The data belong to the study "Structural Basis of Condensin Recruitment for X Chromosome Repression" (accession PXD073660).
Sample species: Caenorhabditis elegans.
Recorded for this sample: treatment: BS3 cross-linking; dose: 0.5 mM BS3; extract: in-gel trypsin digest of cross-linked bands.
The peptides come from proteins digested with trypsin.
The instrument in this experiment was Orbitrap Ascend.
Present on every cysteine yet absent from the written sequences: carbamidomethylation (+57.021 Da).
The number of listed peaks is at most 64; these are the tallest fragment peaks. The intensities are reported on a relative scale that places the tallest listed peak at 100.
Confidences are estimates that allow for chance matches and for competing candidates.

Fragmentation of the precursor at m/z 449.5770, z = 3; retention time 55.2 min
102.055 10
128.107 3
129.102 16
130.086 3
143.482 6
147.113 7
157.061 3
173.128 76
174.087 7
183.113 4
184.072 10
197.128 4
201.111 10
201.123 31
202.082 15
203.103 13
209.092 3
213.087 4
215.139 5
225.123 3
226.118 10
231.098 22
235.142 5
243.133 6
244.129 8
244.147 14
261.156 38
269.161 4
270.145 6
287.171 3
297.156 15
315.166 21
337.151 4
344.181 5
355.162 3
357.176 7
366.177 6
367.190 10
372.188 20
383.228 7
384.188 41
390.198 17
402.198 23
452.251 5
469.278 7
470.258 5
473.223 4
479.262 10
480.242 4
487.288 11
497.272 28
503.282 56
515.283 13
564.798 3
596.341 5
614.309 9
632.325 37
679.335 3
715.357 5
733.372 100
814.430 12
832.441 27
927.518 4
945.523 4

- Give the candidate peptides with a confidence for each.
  {"SLNSIVTELENK": 0.99}

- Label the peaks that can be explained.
  102.055 immonium E, 129.102 y1-H2O, 130.086 y1-NH3, 147.113 y1, 173.128 a2, 174.087 internal-NS-CO, 183.113 b2-H2O, 184.072 internal-NS-H2O, 201.123 b2, 202.082 internal-NS, 203.103 internal-TE-CO, 213.087 internal-TE-H2O, 215.139 internal-EL-CO, 225.123 internal-EL-H2O, 231.098 internal-TE, 243.133 internal-EL, 244.129 y2-NH3, 261.156 y2, 287.171 a3, 297.156 b3-H2O, 315.166 b3, 344.181 internal-TEL, 357.176 internal-LEN, 367.190 y6++, 372.188 y3-H2O, 384.188 b4-H2O, 390.198 y3, 402.198 b4, 473.223 internal-TELE, 487.288 a5, 497.272 b5-H2O, 503.282 y4, 515.283 b5, 564.798 y10-H2O++, 596.341 b6-H2O, 614.309 y5-H2O, 632.325 y5, 715.357 y6-H2O, 733.372 y6, 814.430 y7-H2O, 832.441 y7, 927.518 y8-H2O, 945.523 y8

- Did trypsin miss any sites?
  None present.

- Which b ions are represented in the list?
  b2, b3, b4 and b5.